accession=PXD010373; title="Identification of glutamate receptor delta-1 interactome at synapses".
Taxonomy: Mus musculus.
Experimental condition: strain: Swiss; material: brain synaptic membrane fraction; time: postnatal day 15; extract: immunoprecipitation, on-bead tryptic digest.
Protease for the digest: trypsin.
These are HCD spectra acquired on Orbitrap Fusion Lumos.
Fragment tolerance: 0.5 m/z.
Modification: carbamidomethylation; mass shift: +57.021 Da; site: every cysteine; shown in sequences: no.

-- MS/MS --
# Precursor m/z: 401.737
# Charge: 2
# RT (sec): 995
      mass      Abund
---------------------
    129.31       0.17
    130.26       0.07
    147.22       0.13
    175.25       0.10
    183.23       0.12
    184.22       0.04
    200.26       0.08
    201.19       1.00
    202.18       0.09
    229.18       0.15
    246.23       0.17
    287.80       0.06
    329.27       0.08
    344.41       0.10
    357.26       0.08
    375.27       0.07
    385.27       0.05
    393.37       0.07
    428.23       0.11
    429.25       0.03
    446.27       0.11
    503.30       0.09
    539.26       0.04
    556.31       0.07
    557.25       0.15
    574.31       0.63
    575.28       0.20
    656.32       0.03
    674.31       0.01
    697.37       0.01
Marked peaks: y(1) +K = 147.22, y(2) +V = 246.23, y(3) +E = 375.27, y(4) +K = 503.30, y(5) +A = 574.31, y(5)++ = 287.80, y(6)++ +I = 344.41, b(4) = 428.23, b(5) +E = 557.25, b(6) +V = 656.32, y(3)-H2O = 357.26, y(5)-H2O = 556.31, b(5)-H2O = 539.26, a(2) = 201.19, b(2) or y(2)-NH3 = 229.18, b(4) M+1 = 429.25, y(5) M+1 = 575.28
Call: DIAKEVK
Certainty: 80%
Other contenders: VEKAEVK, probability 10%